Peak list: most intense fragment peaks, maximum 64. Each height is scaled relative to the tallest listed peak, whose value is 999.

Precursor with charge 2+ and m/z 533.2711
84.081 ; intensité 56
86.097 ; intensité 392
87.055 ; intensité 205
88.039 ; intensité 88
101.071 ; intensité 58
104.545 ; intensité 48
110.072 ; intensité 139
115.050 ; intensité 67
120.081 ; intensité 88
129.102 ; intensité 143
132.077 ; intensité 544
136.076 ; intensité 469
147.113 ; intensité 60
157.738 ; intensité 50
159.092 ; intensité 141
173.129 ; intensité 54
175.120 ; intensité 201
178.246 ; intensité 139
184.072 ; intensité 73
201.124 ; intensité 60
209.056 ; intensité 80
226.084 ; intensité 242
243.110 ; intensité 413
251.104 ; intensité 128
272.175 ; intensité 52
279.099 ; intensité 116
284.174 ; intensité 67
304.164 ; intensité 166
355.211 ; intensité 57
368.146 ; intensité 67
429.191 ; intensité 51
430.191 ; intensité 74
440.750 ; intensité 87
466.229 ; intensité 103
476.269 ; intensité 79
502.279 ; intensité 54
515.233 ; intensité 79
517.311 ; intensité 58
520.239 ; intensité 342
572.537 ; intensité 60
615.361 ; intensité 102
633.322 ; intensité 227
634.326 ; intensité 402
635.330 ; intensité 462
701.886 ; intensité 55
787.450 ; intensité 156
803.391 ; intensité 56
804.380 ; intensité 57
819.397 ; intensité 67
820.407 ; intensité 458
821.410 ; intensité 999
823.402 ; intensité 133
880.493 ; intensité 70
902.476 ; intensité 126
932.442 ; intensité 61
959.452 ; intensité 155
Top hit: YDTALFAHK
P(correct): 99%
PTMs: none; Monoisotopic mass: 1064.5291 Da; Precursor error: -1.4 ppm; Share of listed intensity explained: 25%; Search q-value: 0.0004; Neutral mass: 1064.528 Da; Stretches of unproven order: T3-A4
Fragment ions: imm(K-NH3) 84.081 | imm(L/I) 86.097 | imm(D) 88.039 | imm(H) 110.072 | imm(F) 120.081 | y1-H2O 129.102 | imm(Y) 136.076 | y1 147.113 | a2 251.104 | b2 279.099 | y2 284.174 | y3 355.211 | y4 502.279 | y5 615.361 | y7 787.450 | y8 902.476

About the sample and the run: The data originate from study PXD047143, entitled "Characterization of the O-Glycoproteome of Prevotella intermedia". Source species: Prevotella intermedia ATCC 25611 = DSM 20706. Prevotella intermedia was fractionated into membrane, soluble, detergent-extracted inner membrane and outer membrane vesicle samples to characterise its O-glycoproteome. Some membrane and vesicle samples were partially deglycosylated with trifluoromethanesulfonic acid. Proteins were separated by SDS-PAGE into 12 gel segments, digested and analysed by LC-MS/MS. The sample: strain: ATCC 25611. Digestion enzyme: trypsin. What were the spectra measured on? Orbitrap Fusion Lumos.